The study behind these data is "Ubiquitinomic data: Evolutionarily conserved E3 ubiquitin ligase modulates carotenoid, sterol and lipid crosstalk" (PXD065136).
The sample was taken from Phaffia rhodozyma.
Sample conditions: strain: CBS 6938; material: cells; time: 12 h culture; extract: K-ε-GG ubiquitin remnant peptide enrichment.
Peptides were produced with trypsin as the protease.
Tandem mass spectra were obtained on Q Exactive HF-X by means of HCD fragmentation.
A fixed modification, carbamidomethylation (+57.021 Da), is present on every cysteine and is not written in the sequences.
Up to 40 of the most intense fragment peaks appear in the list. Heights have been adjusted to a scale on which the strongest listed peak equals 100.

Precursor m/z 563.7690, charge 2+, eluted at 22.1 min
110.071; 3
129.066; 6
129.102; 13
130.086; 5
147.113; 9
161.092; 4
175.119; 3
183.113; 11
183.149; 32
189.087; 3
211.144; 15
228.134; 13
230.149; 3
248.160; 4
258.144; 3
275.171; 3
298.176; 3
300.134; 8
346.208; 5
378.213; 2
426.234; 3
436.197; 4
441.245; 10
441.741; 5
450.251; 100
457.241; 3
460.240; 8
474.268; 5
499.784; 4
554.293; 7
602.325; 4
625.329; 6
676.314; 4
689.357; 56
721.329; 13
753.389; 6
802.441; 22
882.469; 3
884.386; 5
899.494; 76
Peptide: K[GG]YGIDTCR
How sure: 90%
Chemical formula: C46H75N15O16S
Mass error: -0.2 ppm
Matched intensity: 5%
Bonds covered: 4 of 7
Taxon: Phaffia rhodozyma
Peak annotations:
y1: 175.119
a2: 378.213
y3: 436.197
y6: 721.329
y7: 884.386
Likely also present: GAVPLSQQAQK/2 at m/z 563.81, with b2 129.066, y1 147.113, b3 228.134, y2 275.171, y3 346.208, y4 474.268, y5 602.325, y6 689.357, y7 802.441, y8 899.494